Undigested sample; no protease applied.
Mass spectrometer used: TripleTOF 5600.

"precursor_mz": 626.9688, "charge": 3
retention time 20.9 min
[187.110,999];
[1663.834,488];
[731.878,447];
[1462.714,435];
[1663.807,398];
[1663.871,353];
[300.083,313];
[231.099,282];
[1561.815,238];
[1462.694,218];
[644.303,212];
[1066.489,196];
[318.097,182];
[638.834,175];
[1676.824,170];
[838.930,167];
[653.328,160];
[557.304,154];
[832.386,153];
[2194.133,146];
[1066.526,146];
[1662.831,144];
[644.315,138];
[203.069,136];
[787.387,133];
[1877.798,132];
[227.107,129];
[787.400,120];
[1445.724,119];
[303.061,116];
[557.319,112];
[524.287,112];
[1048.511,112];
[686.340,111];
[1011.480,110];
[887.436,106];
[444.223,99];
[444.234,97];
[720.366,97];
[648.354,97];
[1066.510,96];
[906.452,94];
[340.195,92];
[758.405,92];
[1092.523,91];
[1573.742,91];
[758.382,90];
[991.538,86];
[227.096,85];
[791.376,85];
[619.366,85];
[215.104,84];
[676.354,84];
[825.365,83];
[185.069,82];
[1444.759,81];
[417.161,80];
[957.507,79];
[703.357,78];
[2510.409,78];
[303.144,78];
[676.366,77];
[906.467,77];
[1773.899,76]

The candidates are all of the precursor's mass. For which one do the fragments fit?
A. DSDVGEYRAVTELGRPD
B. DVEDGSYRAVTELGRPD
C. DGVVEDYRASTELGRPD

DSDVGEYRAVTELGRPD, option A.

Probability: 0.99
Assignments: 203.07 b2, 231.10 y2, 300.08 b3-H2O, 318.10 b3, 417.16 b4, 444.22 y4, 557.30 y5, 638.83 y11++, 686.34 y6, 703.36 y12++, 731.88 y13++, 787.40 y7, 838.93 y15++, 957.51 y9, 1092.52 b10, 1444.76 y13-H2O, 1445.72 y13-NH3, 1462.71 y13, 1561.82 y14, 1676.82 y15